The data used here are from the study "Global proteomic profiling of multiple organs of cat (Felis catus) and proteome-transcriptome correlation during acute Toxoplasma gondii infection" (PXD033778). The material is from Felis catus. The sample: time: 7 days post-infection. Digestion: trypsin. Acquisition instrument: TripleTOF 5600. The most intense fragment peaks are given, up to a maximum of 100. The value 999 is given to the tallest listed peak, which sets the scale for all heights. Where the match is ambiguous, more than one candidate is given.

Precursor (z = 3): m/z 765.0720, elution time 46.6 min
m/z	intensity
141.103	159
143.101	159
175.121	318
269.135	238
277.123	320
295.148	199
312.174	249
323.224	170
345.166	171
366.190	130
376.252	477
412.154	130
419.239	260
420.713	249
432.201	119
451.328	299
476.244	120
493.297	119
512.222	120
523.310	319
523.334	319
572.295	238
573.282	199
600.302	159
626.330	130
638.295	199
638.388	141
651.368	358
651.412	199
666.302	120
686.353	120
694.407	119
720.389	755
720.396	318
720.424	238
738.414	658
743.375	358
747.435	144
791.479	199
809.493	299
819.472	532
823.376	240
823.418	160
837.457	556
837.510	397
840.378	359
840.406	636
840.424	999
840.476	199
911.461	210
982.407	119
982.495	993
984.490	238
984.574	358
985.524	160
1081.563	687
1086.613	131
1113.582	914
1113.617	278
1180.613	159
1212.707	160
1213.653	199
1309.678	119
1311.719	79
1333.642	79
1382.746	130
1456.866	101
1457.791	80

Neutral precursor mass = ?
2292.194 Da [(m/z − 1.00728) × 3].

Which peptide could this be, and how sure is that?
(+304.21)-AFQSVFEVVAAPGNPYHR 0.99

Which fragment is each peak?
{"175.121": "y1", "312.174": "y2", "572.295": "y4", "840.406": "y7", "420.713": "y7^2+", "911.461": "y8", "982.495": "y9", "1081.563": "y10", "1180.613": "y11", "1309.678": "y12", "376.252": "b1", "523.310": "b2", "651.368": "b3", "738.414": "b4", "1113.582": "b7", "1311.719": "b9", "1382.746": "b10", "295.148": "y2-NH3", "823.376": "y7-NH3", "720.396": "b4-H2O", "819.472": "b5-H2O", "666.302": "internal-PGNPYH"}

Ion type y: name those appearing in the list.
y1, y2, y4, y7, y8, y9, y10, y11 and y12.

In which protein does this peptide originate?
Huntingtin (HTT, A0ABI7ZN57), residues 3098 to 3115.

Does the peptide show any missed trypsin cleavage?
Missed cleavages: none.